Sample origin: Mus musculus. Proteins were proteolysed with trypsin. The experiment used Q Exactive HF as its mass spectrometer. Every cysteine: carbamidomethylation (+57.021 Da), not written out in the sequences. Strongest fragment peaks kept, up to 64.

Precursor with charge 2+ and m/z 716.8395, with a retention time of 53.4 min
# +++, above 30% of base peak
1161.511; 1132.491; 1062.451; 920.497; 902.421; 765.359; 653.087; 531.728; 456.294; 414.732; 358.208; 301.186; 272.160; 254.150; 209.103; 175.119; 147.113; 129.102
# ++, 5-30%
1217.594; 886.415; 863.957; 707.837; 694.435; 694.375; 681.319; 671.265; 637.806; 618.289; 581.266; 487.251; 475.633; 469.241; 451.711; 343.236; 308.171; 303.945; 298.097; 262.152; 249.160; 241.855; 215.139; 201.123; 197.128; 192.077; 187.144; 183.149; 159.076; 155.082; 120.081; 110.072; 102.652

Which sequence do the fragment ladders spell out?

The neutral mass calculated from the precursor m/z 716.8395 and charge 2+ is 1431.664 Da.

y ladder, starting at 19.018 for water plus a proton, read from the C-terminus:
y1 147.113: +128.095 = K
y3 301.186: +154.073 = possibly G + P (order not shown)
y4 358.208: +57.022 = G
y5 487.251: +129.043 = E
y6 618.289: +131.038 = M
y7 765.359: +147.070 = F
y8 902.421: +137.062 = H
y9 1062.451: +160.030 = C(+57.02)
y10 1161.511: +99.060 = V
Remaining mass between the last y ion and MH+: 271.16 = a gap, not read here

b ladder (N-terminus first), start = proton (1.007):
b2 159.076: +158.069 = possibly A + S, or G + T (order not shown)
b3 272.160: +113.084 = L/I
b(n) 1132.491: +860.331 = a gap, not read here
Between the last b ion and the whole peptide (MH+ - H2O): 282.17 = a gap, not read here

Putting the steps together: [158.069]LVCHFMEG[154.073]K. This is not a full sequence. L stands for leucine or isoleucine, which have the same mass.

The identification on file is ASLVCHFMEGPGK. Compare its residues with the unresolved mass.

The gap of 158.069 is AS, calculated 158.069.
The gap of 154.073 is PG, calculated 154.074.
Calculated mass 1431.664 Da; observed 1431.664 Da.

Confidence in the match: firm, 99%
Assignments:
immonium H 110.072
immonium F 120.081
y1-H2O+ 129.102
y1+ 147.113
int(GP) 155.082
b2+ 159.076
int(SL) 201.123
b3-H2O+ 254.150
b3+ 272.160
int(CH) 298.097
y3+ 301.186
y4+ 358.208
y8++ 451.711
y5-H2O+ 469.241
y5+ 487.251
y9++ 531.728
y10++ 581.266
y6+ 618.289
y11++ 637.806
y12++ 681.319
p-H2O++ 707.837
y7+ 765.359
y8+ 902.421
y9+ 1062.451
b10+ 1132.491
y10+ 1161.511